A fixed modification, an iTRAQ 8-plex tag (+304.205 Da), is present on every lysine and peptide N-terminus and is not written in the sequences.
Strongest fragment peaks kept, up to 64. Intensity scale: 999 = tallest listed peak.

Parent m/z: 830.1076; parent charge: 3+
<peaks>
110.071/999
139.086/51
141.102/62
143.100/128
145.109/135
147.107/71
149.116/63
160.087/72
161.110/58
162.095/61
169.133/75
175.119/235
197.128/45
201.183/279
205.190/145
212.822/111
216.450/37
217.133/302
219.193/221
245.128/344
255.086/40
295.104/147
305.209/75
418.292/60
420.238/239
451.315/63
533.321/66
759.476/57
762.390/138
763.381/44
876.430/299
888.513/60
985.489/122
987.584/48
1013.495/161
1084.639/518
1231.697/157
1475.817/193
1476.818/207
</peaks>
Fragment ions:
H immonium 110.071
internal PV-CO 169.133
y1 175.119
internal PV 197.128
internal PF-CO 217.133
internal PF 245.128
tag ion 305.209
b1 420.238
b2 533.321
y7 759.476
b4 762.390
b5 876.430
y8 888.513
y9 987.584
b6 1013.495
y10 1084.639
y11 1231.697
y13 1475.817
y13 M+1 1476.818
Candidate sequences:
1. DINDNHPFFPVEVLTASIR, 99%
Modifications: only the fixed ones | Mass error: -2.2 ppm | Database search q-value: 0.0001 | Protein: Protocadherin-16 (A0A3Q1EDN5) | Residues: 2692-2710 | Residues whose order the peaks leave open: N3-D4, P7-F8, V13-I18

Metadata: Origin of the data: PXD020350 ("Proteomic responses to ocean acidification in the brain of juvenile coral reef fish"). This one is from Acanthochromis polyacanthus. Sample details: material: whole brain; time: juvenile, 5 weeks old; extract: protein, tryptic peptides, SCX fractionated; mixed channels: control and elevated CO2 (short-term, long-term, inter-generational) for sensitive and tolerant parental phenotypes. The protease here was trypsin. Data were collected on Q Exactive HF.